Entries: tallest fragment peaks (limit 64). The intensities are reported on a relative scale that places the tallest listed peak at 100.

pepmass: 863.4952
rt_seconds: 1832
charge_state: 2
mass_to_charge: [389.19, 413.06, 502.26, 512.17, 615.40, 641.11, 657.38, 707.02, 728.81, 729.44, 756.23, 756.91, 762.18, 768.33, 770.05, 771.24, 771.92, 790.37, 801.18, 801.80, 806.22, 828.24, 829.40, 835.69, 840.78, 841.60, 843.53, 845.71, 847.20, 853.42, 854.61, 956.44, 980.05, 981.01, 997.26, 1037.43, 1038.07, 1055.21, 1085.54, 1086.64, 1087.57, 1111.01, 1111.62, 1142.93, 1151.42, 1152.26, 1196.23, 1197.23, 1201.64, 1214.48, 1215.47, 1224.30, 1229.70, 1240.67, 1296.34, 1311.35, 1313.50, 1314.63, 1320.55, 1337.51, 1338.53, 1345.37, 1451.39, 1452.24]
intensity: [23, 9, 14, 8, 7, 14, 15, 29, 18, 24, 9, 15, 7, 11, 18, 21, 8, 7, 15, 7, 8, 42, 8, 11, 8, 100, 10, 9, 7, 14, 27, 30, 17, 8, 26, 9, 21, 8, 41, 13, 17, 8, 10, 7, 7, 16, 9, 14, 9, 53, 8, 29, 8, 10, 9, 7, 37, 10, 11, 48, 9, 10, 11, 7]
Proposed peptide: ALEVVEEKVNLINQK
Reliability: very strong
Mods: none | Matched intensity: 57% | Bond coverage: 13 of 14 | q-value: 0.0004 | Protein match: UDP-glucose 6-dehydrogenase (C8U37_10235, A0A2T5IQ34) | Protein positions: 28-42 | Species: Trichococcus patagoniensis | Observed mass: 1724.976 Da
Matched peaks: 389.19 y3 | 413.06 b4 | 502.26 y4 | 512.17 b5 | 615.40 y5 | 641.11 b6 | 657.38 y11²⁺ | 707.02 y12²⁺ | 729.44 y6 | 762.18 y13-H2O²⁺ | 770.05 b7 | 771.24 y13²⁺ | 790.37 b14²⁺ | 828.24 y7 | 829.40 y7 iso1 | 854.61 precursor-H2O²⁺ | 956.44 y8 | 997.26 b9 | 1085.54 y9 | 1086.64 y9 iso1 | 1214.48 y10 | 1215.47 y10 iso1 | 1224.30 b11 | 1313.50 y11 | 1314.63 y11 iso1 | 1320.55 b12-NH3 | 1337.51 b12 | 1338.53 b12 iso1 | 1451.39 b13 | 1452.24 b13 iso1

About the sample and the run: The sample comes from Trichococcus patagoniensis. Recorded for this sample: strain: DSM 18806T; material: cells; treatment: growth at 30 °C; extract: French press lysate, in-gel tryptic digest; fraction: gel slice b. The proteins underwent trypsin digestion. Fragment spectra were generated by CID and measured on LTQ Orbitrap. Low-resolution MS/MS; allow 0.5 m/z on fragment masses.